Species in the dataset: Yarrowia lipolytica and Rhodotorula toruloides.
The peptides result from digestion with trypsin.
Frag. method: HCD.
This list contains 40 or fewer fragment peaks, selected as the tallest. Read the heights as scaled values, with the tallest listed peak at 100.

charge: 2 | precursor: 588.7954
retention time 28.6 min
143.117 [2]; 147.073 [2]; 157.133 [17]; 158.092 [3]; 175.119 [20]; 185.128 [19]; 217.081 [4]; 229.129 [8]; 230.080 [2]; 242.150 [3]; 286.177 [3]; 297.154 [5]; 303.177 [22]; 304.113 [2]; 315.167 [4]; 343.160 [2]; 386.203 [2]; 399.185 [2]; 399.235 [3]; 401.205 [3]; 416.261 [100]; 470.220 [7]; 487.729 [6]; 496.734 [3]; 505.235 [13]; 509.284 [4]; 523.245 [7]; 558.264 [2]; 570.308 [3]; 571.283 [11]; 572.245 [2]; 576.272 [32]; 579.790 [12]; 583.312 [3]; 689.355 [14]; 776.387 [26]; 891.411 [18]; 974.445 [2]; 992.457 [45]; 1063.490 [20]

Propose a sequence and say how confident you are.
{"IATDSLASDQR": "99%"}

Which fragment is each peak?
992.457 y9; 576.272 y5; 776.387 y7; 303.177 y2; 175.119 y1; 1063.490 y10; 185.128 b2; 891.411 y8; 157.133 a2; 689.355 y6; 505.235 y4; 579.790 parent-H2O^2; 523.245 y10-H2O^2; 470.220 b5-H2O; 487.729 y9-H2O^2; 217.081 internal-TD; 286.177 b3; 158.092 y1-NH3; 583.312 b6-H2O; 496.734 y9^2; 401.205 b4; 558.264 y5-H2O; 304.113 internal-TDS; 974.445 y9-H2O

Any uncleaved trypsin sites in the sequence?
It has none.